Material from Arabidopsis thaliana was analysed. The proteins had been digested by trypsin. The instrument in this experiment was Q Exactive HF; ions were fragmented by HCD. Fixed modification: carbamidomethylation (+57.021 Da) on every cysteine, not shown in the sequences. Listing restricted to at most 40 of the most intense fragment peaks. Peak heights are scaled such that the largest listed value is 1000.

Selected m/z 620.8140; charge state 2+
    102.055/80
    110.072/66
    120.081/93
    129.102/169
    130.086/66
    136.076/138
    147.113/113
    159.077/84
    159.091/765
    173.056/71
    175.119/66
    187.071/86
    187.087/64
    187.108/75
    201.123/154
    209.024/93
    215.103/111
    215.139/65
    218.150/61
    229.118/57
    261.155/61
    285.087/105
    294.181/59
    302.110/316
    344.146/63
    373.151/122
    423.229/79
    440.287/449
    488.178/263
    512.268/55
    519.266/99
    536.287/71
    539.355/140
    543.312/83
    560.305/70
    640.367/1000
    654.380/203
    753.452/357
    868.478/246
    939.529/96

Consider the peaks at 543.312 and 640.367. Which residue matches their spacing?
The observed gap, 97.055, agrees with the residue mass of proline (P), 97.053.

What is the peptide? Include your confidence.
DAWDLPPVEAK, probability 99%

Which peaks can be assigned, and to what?
m/z 102.055: imm E
m/z 129.102: y1-H2O
m/z 130.086: y1-NH3
m/z 147.113: y1
m/z 159.077: a2
m/z 159.091: imm W
m/z 187.071: b2
m/z 201.123: y2-NH3
m/z 218.150: y2
m/z 229.118: internal DL
m/z 294.181: internal PPV
m/z 373.151: b3
m/z 488.178: b4
m/z 519.266: y9-NH3++
m/z 543.312: y5
m/z 640.367: y6
m/z 753.452: y7
m/z 868.478: y8

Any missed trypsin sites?
There are none.

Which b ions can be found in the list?
b2, b3 and b4.

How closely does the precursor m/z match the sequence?
Calculated m/z 620.8141 implies an error of -0.1 ppm.